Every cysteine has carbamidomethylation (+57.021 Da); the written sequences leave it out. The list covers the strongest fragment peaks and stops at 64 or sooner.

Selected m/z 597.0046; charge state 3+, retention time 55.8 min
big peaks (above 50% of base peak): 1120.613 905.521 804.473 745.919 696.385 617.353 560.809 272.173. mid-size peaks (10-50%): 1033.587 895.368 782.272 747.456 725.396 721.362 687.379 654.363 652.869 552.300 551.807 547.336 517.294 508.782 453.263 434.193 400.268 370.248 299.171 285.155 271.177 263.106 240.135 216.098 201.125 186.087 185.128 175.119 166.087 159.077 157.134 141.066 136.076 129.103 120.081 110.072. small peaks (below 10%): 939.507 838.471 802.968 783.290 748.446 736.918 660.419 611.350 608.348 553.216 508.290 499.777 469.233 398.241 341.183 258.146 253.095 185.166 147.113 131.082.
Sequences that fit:
- GGAIVSALSQTGSLFKPR (secure, 99%)
Modifications: none
Monoisotopic mass: 1787.9894 Da
Mass error: +1.4 ppm
Protein match: Small ribosomal subunit protein mS29 (DAP3, P51398)
Position in protein: 303-320
Measured neutral mass: 1787.992 Da
Order taken from the database: G1-A3
Identified fragments: imm F at 120.08; internal SA-CO at 131.08; internal SA-H2O at 141.07; internal AI-CO at 157.13; internal SA at 159.08; y1 at 175.12; internal AI at 185.13; b3 at 186.09; internal LS at 201.13; internal SQ at 216.10; internal VSA-H2O at 240.14; internal VSA at 258.15; a4 at 271.18; y2 at 272.17; b4 at 299.17; a5 at 370.25; b5 at 398.24; y3 at 400.27; y8^2 at 453.26; y9-H2O^2 at 508.29; y9-NH3^2 at 508.78; y9^2 at 517.29; y4 at 547.34; y10-H2O^2 at 551.81; y10-NH3^2 at 552.30; y10^2 at 560.81; y11-H2O^2 at 608.35; y11^2 at 617.35; y12^2 at 652.87; y5 at 660.42; y13-H2O^2 at 687.38; y13^2 at 696.39; y14-H2O^2 at 736.92; y14^2 at 745.92; y6 at 747.46; y7 at 804.47; y8 at 905.52; y9 at 1033.59; y10 at 1120.61

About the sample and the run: Source species: Homo sapiens. Fragmentation by HCD.